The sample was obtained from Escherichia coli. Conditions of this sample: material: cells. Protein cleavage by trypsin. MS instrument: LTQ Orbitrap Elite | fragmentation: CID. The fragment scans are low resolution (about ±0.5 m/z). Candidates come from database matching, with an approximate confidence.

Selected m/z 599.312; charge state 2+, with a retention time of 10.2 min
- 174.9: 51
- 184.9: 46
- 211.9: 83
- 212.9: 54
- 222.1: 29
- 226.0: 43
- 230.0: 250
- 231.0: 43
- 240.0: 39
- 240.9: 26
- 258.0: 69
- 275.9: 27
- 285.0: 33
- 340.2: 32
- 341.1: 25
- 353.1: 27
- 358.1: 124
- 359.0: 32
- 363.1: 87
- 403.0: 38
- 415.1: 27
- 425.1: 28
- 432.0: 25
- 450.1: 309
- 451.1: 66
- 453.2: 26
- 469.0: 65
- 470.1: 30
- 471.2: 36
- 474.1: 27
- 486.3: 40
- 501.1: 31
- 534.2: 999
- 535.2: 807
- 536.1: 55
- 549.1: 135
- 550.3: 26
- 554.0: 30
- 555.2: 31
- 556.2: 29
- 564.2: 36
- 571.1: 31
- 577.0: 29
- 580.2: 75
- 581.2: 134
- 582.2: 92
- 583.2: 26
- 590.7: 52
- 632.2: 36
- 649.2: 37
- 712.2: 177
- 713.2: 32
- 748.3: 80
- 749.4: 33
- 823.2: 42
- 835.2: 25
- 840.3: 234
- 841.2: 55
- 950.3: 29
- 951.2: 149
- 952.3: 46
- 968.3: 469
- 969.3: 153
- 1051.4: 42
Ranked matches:
  TKQQYVSSEK | 0.99
Mods: none
Matched intensity: 47%
Backbone bonds with an ion: 7 of 9
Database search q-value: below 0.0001
Protein match: DNA topoisomerase 1 (topA, P06612)
Residues: 835-844
Species: Escherichia coli
Observed mass: 1196.609 Da
Order not shown by the fragments: T1-K2, S8-E9
Peak assignments: 211.9 = b2-H2O, 230.0 = b2, 258.0 = y2-H2O, 340.2 = b3-H2O, 358.1 = b3, 359.0 = b3 isotope, 363.1 = y3, 432.0 = y4-H2O, 450.1 = y4, 451.1 = y4 isotope, 469.0 = b4-NH3, 549.1 = y5, 632.2 = b5-NH3, 649.2 = b5, 712.2 = y6, 713.2 = y6 isotope, 748.3 = b6, 749.4 = b6 isotope, 835.2 = b7, 840.3 = y7, 841.2 = y7 isotope, 950.3 = y8-H2O, 951.2 = y8-NH3, 952.3 = y8-NH3 isotope, 968.3 = y8, 969.3 = y8 isotope, 1051.4 = b9